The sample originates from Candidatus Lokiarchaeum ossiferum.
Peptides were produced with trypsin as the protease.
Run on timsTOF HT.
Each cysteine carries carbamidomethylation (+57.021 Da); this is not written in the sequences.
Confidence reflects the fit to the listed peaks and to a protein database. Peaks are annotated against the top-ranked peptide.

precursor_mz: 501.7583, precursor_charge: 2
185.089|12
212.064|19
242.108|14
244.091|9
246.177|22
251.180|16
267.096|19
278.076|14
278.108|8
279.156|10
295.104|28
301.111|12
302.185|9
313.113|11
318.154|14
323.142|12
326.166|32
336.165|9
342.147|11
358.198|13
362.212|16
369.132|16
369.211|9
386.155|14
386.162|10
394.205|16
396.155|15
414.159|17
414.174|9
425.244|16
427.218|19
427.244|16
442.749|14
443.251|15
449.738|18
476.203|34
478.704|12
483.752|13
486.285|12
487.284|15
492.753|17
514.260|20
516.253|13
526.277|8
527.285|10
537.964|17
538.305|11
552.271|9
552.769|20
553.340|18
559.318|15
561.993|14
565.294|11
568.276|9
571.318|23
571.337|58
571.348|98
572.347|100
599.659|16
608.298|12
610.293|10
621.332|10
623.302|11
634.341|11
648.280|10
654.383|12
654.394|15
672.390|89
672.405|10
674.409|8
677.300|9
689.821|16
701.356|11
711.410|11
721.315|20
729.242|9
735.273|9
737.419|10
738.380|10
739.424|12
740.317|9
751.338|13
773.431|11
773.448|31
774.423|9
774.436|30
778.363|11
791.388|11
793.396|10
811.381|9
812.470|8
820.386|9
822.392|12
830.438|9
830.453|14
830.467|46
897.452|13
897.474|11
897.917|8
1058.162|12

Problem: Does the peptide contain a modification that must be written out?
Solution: None to report.

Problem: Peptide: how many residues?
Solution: It contains 10 residues.

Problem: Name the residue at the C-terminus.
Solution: K (lysine).

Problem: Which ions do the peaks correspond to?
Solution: [(571.348, "y5"), (672.390, "y6"), (830.467, "y8"), (773.448, "y7"), (246.177, "y2"), (427.218, "int TPLD"), (212.064, "b3-H2O"), (553.340, "y5-H2O"), (414.159, "b5-H2O"), (492.753, "prec-H2O^2"), (425.244, "int PLDV"), (654.383, "y6-H2O"), (313.113, "b4-H2O")]

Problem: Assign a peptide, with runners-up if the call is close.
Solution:
1) DGGTTPLDVK	99%

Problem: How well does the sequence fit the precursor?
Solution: Compared with the calculated m/z (501.7587), the error amounts to -0.9 ppm.

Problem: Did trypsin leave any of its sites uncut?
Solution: Count: 0.